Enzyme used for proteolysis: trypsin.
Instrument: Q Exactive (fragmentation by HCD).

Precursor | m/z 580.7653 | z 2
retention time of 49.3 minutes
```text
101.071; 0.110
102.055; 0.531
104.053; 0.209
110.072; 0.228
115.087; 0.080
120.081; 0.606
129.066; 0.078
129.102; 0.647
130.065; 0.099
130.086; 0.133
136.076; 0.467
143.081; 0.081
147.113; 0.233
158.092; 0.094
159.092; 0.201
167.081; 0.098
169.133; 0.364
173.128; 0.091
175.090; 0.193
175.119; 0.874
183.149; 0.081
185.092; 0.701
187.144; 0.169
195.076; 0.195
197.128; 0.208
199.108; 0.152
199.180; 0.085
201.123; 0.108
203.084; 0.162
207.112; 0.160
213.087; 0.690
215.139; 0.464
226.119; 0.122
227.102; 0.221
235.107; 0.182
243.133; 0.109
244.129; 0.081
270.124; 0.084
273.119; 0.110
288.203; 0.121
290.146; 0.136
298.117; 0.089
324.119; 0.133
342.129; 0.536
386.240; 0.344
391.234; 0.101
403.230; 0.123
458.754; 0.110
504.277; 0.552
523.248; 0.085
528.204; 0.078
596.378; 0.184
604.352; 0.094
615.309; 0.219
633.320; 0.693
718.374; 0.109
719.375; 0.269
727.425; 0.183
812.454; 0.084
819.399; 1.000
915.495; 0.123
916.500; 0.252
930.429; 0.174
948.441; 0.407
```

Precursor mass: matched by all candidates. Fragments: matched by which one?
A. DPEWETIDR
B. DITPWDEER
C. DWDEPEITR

Pick A, DPEWETIDR. Count of matched b and y ions: 11 for A, 2 for B and 2 for C.

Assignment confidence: very strong
Assignments: 102.055 [immonium E] | 158.092 [y1-NH3] | 159.092 [immonium W] | 175.119 [y1] | 185.092 [a2] | 187.144 [internal-TI-CO] | 195.076 [b2-H2O] | 197.128 [internal-TI-H2O] | 199.108 [internal-PE-CO] | 213.087 [b2] | 215.139 [internal-TI] | 227.102 [internal-PE] | 244.129 [y4-NH3 2+] | 273.119 [y2-NH3] | 290.146 [y2] | 324.119 [b3-H2O] | 342.129 [b3] | 403.230 [y3] | 504.277 [y4] | 523.248 [y8 2+] | 528.204 [b4] | 615.309 [y5-H2O] | 633.320 [y5] | 819.399 [y6] | 930.429 [y7-H2O] | 948.441 [y7]